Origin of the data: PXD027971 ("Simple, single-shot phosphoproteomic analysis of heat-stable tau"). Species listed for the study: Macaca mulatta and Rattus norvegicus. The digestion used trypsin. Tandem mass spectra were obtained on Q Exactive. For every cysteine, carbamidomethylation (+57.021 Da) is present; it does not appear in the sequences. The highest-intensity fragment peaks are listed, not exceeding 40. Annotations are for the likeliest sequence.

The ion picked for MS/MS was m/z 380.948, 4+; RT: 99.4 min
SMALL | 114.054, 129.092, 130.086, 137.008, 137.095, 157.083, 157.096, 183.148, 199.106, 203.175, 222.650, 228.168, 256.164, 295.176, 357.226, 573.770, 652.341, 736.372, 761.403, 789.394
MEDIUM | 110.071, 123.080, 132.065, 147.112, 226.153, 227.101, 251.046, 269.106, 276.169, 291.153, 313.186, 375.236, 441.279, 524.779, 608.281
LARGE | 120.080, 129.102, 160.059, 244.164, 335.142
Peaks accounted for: 147.112 is y1 +K | 244.164 is y2 +P | 652.341 is y5 +LKS(ph) | 789.394 is y6 +H | 573.770 is y9^2 +PEM | 276.169 is b2 +FK | 375.236 is b3 +V | 129.102 is y1-H2O | 130.086 is y1-NH3 | 226.153 is y2-H2O | 313.186 is y3-H3PO4 | 157.096 is y3-H3PO4^2 | 441.279 is y4-H3PO4 | 524.779 is y9-H3PO4^2 | 357.226 is b3-H2O | 199.106 is internal PE-CO | 227.101 is internal PE | 228.168 is internal KV | 269.106 is internal MH | 608.281 is internal PEMHL | 736.372 is internal PEMHLK | 110.071 is imm(H) | 120.080 is imm(F)
Shortlist:
  FKVPEMHLKS(ph)PK	firm, 99%
Calculated monoisotopic mass: 1519.7622 Da
Matched intensity: 70%
Backbone bonds with an ion: 6 of 11
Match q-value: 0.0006
Neutral mass: 1519.763 Da
Order not shown by the fragments: F1-K2, P4-M6, L8-S10